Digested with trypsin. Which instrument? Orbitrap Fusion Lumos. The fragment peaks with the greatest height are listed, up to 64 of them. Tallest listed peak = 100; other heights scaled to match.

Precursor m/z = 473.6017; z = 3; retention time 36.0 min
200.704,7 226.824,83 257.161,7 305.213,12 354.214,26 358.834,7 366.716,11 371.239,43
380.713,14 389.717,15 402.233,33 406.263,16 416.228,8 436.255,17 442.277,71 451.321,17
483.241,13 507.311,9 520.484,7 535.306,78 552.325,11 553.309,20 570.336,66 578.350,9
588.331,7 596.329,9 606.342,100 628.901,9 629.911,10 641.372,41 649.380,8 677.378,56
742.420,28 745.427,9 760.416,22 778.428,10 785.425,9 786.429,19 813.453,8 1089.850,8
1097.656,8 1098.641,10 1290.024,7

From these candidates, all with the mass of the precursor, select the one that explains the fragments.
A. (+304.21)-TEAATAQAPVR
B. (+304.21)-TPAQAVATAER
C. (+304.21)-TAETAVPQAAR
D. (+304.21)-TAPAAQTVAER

(+304.21)-TEAATAQAPVR, labeled A. The number of matched b and y ions is 11 for A, 1 for B, 5 for C and 1 for D.

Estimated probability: 99%
Peak identities:
m/z 257.16: y2-NH3
m/z 305.21: intact tag
m/z 354.21: y3-NH3
m/z 371.24: y3
m/z 406.26: b1
m/z 442.28: y4
m/z 507.31: a2
m/z 535.31: b2
m/z 553.31: y5-NH3
m/z 570.34: y5
m/z 578.35: a3
m/z 588.33: b3-H2O
m/z 606.34: b3
m/z 641.37: y6
m/z 649.38: a4
m/z 677.38: b4
m/z 742.42: y7
m/z 760.42: b5-H2O
m/z 778.43: b5
m/z 813.45: y8